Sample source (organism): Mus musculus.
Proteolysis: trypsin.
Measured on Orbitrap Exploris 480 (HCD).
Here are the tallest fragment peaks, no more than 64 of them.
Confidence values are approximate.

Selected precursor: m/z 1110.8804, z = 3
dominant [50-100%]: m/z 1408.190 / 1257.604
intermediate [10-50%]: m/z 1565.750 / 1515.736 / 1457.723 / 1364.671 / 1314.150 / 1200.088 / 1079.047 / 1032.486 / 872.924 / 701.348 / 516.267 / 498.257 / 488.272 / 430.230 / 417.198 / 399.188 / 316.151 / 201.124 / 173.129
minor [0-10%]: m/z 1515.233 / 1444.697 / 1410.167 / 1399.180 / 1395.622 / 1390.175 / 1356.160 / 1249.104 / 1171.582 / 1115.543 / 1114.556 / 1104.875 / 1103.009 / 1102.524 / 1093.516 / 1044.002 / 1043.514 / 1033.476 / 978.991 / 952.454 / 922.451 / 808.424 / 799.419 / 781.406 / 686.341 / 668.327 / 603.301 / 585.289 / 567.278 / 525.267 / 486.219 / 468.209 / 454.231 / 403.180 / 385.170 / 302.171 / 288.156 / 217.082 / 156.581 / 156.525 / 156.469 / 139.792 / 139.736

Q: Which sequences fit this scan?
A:
1. TVTDVSTIDGNAAELVSGRPLSDTTEPSSPEGK	99%

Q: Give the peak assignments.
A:
- a2, 173.129
- b2, 201.124
- internal TD, 217.082
- internal VST, 288.156
- b3, 302.171
- y3-NH3, 316.151
- b4-H2O, 399.188
- internal TDVS, 403.180
- b4, 417.198
- y4, 430.230
- a5, 488.272
- b5-H2O, 498.257
- b5, 516.267
- b6-H2O, 585.289
- b6, 603.301
- b7-H2O, 686.341
- y7, 701.348
- b8-H2O, 799.419
- y17^2+, 872.924
- y18^2+, 922.451
- y19^2+, 978.991
- y10, 1032.486
- y20^2+, 1043.514
- y21^2+, 1079.047
- prec-H2O^3+, 1104.875
- y22^2+, 1114.556
- y23^2+, 1171.582
- y24^2+, 1200.088
- y25^2+, 1257.604
- y26^2+, 1314.150
- y27-NH3^2+, 1356.160
- y27^2+, 1364.671
- b28-NH3^2+, 1399.180
- y28^2+, 1408.190
- y14, 1444.697
- y29^2+, 1457.723
- y30^2+, 1515.233
- y30^2+ isotope, 1515.736
- y31^2+, 1565.750

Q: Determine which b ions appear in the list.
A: b2, b3, b4, b5 and b6.